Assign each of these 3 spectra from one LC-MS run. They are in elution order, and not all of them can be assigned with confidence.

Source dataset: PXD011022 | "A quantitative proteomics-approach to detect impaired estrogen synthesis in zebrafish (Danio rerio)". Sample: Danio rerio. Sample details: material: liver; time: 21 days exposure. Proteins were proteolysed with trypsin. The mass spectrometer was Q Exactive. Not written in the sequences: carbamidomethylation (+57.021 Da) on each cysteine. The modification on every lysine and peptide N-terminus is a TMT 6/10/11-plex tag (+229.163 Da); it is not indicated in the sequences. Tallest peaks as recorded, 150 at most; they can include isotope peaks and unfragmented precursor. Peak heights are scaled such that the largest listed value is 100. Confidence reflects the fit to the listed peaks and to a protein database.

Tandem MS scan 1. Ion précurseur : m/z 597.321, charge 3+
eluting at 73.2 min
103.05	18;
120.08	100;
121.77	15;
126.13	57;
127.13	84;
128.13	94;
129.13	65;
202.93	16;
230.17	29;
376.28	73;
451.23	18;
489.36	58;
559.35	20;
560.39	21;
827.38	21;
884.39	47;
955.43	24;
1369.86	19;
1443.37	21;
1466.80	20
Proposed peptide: unknown

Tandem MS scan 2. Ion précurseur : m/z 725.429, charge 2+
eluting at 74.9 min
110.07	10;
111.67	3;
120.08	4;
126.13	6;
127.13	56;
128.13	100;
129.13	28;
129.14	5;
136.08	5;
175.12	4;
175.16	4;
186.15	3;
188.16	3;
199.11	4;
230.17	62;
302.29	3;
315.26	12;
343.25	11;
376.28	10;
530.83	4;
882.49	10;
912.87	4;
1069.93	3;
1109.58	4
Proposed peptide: no peptide assigned

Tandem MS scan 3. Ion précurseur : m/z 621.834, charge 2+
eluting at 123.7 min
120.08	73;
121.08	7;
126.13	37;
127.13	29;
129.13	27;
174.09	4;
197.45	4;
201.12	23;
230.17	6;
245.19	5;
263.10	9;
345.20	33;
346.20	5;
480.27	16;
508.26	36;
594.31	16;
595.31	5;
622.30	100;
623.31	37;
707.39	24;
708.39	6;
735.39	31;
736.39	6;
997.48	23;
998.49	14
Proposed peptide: unidentified